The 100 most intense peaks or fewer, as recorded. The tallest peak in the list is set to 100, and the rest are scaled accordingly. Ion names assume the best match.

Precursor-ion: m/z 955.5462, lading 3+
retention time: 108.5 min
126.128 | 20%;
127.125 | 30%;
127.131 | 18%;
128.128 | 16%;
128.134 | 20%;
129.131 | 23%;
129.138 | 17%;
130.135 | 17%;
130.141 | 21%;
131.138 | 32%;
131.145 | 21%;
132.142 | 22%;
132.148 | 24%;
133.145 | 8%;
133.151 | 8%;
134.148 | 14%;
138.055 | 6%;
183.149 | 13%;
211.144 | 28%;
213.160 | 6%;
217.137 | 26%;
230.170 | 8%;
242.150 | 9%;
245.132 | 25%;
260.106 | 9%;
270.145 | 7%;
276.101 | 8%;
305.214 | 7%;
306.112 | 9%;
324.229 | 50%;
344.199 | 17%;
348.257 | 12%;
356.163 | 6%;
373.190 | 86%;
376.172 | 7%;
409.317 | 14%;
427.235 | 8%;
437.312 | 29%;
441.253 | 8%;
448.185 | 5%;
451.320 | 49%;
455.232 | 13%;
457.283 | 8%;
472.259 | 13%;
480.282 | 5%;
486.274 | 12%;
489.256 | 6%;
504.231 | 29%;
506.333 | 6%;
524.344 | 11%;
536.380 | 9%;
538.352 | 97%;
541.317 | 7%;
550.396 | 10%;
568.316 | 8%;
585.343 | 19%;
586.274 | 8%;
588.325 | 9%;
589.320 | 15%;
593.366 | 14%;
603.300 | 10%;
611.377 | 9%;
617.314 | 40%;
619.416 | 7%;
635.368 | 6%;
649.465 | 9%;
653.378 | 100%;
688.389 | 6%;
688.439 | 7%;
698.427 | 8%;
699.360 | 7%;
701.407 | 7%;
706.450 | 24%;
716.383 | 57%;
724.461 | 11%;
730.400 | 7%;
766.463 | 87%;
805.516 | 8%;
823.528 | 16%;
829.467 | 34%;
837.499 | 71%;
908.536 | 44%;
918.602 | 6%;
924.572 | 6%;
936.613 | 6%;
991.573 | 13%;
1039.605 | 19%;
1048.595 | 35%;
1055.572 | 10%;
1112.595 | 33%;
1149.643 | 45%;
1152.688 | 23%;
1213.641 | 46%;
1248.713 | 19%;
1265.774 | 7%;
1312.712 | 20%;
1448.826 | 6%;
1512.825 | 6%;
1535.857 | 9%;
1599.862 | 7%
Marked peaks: 451.320 is y(1) +K[+304.2071], 538.352 is y(2) +S, 653.378 is y(3) +D, 766.463 is y(4) +L, 837.499 is y(5) +A, 908.536 is y(6) +A, 1055.572 is y(7) +M[+15.9949], 1112.595 is y(8) +G, 1213.641 is y(9) +T, 1312.712 is y(10) +V, 1512.825 is y(12) +SL, 1599.862 is y(13) +S, 245.132 is b(2) +ML, 373.190 is b(3) +Q, 504.231 is b(4) +M, 617.314 is b(5) +L, 716.383 is b(6) +V, 829.467 is b(7) +L, 1039.605 is b(9) +PL, 1152.688 is b(10) +I, 1265.774 is b(11) +I, 635.368 is y(3)-H2O, 991.573 is y(7)-CH4SO, 1048.595 is y(8)-CH4SO, 1149.643 is y(9)-CH4SO, 1248.713 is y(10)-CH4SO, 1448.826 is y(12)-CH4SO, 1535.857 is y(13)-CH4SO, 356.163 is b(3)-NH3, 699.360 is b(6)-NH3, 217.137 is a(2), 589.320 is a(5), 688.389 is a(6), 183.149 is LP-CO internal, 211.144 is LP internal, 213.160 is LV internal, 242.150 is LQ internal, 260.106 is QM internal, 276.101 is GM[+15.9949]A internal, 306.112 is TGM[+15.9949] internal, 324.229 is LPL internal, 344.199 is MLV internal, 437.312 is LPLI internal, 457.283 is MLVL internal, 472.259 is QMLV internal, 486.274 is LQML internal, 524.344 is PLIIS internal, 611.377 is PLIISS internal, 305.214 is intact tag, 126.128 is reporter, 127.125 is reporter, 127.131 is reporter, 128.128 is reporter, 128.134 is reporter, 129.131 is reporter, 129.138 is reporter, 130.135 is reporter, 130.141 is reporter, 131.138 is reporter, 131.145 is reporter, 132.142 is reporter, 132.148 is reporter, 133.145 is reporter, 133.151 is reporter, 134.148 is reporter
Putative IDs:
* MLQMLVLPLIISSLVTGM[+15.9949]AALDSK[+304.2071] (confidence 0.99)
Modifications: oxidation on M18 and a TMTpro tag on K24
Monoisotopic mass: 2863.6161 Da
Mass error: +0.2 ppm
Matched intensity: 84%
Bonds covered: 20 of 23
Protein: Excitatory amino acid transporter 1 (Slc1a3, P24942)
Residues: 91-114
Taxon: Rattus norvegicus
Residues whose order the peaks leave open: M1-L2, P8-L9, S13-L14

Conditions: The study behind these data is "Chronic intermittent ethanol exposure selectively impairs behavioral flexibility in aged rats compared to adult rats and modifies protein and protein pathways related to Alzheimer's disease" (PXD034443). Derived from Rattus norvegicus. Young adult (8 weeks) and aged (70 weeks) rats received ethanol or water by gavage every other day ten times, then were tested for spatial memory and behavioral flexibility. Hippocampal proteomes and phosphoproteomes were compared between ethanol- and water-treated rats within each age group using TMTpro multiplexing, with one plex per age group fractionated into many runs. Experimental condition: material: hippocampus; time: young adult (8 weeks old at start); tmt mix: ethanol gavage and water gavage rats; fraction: 21. Enzyme: trypsin. Mass spectrometer: Q Exactive HF.